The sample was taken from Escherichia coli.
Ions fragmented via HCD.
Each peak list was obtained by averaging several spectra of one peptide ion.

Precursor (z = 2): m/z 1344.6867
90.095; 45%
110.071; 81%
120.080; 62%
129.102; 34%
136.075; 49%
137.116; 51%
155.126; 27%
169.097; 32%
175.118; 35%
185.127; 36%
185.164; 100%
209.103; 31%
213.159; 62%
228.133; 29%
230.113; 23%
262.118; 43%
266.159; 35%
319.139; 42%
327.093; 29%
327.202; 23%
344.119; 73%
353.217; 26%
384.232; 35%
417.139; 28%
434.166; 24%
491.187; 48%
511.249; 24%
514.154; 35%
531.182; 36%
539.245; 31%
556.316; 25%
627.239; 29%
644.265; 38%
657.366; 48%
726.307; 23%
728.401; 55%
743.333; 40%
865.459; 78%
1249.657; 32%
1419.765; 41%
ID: VINDNFGIIEGLM[Carbamidomethyl]TTVH[Carbamidomethyl]ATTATQK (prob. 45%) / VINDNFGIIE[Carbamidomethyl]GLM[Carbamidomethyl]TTVHATTATQK (prob. 10%)
Ion assignments (first sequence):
a2 185.164
imm. H 110.071
internal-NDN 344.119
b2 213.159
imm. F 120.080
internal-NDNF 491.187
internal-NFG 319.139
b7-NH3 743.333
y1-H2O 129.102
b5-NH3 539.245
internal-DNFG 434.166
b3 327.202